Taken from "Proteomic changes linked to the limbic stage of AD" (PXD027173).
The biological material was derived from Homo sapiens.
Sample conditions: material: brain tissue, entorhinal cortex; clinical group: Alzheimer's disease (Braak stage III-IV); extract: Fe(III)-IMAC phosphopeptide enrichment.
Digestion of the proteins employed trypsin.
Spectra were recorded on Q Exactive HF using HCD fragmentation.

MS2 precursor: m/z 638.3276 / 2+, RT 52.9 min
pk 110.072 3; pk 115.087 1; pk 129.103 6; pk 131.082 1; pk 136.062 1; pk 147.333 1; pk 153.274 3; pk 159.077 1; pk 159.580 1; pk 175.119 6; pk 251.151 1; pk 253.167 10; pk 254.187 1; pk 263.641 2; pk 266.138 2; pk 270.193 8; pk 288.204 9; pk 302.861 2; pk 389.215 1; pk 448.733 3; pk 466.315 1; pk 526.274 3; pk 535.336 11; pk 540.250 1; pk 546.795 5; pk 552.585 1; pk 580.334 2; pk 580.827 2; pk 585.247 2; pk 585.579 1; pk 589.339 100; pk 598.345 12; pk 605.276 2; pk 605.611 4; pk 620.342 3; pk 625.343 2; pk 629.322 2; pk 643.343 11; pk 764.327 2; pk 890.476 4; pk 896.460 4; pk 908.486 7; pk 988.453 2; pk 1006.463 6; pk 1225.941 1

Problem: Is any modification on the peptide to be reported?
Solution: Yes, the peptide is modified: phosphorylation on S5.

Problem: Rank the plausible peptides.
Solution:
  LRPVS(ph)PEEIR, very high

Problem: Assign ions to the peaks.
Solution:
175.12,y(1)
253.17,b(2)-17
270.19,b(2)
288.20,y(2)
466.32,b(4)
535.34,b(5)-98
589.34,precursor-98(2+)
629.32,precursor-18(2+)
643.34,y(5)
890.48,b(8)-98
908.49,y(8)-98
988.45,b(8)
1006.46,y(8)

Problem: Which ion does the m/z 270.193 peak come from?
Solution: The identity of the m/z 270.193 peak is b(2): the first 2 residues (LR), charge 1+.

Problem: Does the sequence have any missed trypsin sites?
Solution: Count: 0.